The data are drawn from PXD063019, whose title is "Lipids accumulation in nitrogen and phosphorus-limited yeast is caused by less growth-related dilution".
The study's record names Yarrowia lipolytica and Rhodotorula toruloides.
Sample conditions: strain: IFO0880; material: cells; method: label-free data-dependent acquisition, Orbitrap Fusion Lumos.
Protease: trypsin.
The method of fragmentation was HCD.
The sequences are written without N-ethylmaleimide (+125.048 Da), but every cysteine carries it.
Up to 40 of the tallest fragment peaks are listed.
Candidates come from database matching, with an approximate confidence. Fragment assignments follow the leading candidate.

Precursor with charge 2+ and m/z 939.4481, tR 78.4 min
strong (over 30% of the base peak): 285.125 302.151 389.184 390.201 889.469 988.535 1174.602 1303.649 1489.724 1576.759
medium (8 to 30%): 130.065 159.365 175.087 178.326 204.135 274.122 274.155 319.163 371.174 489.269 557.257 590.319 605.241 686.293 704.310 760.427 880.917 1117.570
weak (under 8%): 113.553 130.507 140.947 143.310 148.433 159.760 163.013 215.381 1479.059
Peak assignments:
mz,ion
204.135,y2
274.122,SW internal
274.155,a2
302.151,b2
319.163,y3
371.174,b3-18
389.184,b3
390.201,y4
489.269,y5
557.257,b4-18
590.319,y6
605.241,W(ox)SWE internal
686.293,b5-18
704.310,b5
760.427,y8
880.917,y16-18^2
889.469,y9
988.535,y10
1117.570,y11
1174.602,y12
1303.649,y13
1489.724,y14
1576.759,y15
Peptide: VW(ox)SWEGEVEGLTVADGK, probability 75%
Observed mass: 1876.882 Da